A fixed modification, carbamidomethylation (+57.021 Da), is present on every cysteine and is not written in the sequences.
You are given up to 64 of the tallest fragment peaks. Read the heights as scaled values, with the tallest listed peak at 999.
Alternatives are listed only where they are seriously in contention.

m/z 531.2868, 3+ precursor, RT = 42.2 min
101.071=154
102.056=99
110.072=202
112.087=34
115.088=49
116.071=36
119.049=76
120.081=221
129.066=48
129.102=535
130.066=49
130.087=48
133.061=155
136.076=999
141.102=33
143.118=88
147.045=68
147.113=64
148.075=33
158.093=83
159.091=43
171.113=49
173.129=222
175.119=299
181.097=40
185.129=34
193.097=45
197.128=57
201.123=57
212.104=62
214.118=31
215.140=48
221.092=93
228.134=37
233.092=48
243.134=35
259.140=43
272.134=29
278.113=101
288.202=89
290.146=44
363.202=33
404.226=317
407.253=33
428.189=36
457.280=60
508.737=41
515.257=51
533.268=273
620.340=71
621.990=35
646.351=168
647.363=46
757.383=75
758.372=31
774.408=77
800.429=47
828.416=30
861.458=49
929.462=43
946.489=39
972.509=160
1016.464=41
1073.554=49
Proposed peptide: YGGLKTPTQLEGATR
Est. probability: 99%
Precursor mass error: +1.3 ppm; Intensity explained: 55%; Taxon: Homo sapiens; Order taken from the database: Y1-G2, L4-K5, P7-T8, G12-T14
Annotation: y1 at 175.119 | y4 at 404.226 | y5 at 533.268 | y6 at 646.351 | y7 at 774.408 | y9 at 972.509 | y10 at 1073.554 | b2 at 221.092 | b3 at 278.113 | b6 at 620.340 | y1-17 at 158.093 | y2-17 at 259.140 | y5-18 at 515.257 | y7-17 at 757.383 | b8-18 at 800.429 | a2 at 193.097 | int GA at 129.066 | int GL-28 at 143.118 | int GL at 171.113 | int LE-28 at 215.140 | int GGL at 228.134 | int LE at 243.134 | Imm-Q at 101.071 | Imm-E at 102.056 | Imm-R-17 at 112.087 | Imm-Y at 136.076

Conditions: Sample organism: Homo sapiens. Conditions of this sample: material: peripheral blood mononuclear cells; treatment: untreated control; extract: nuclear proteins; method: Q Exactive LC-MS/MS. Enzyme used for proteolysis: trypsin. Fragmentation: HCD.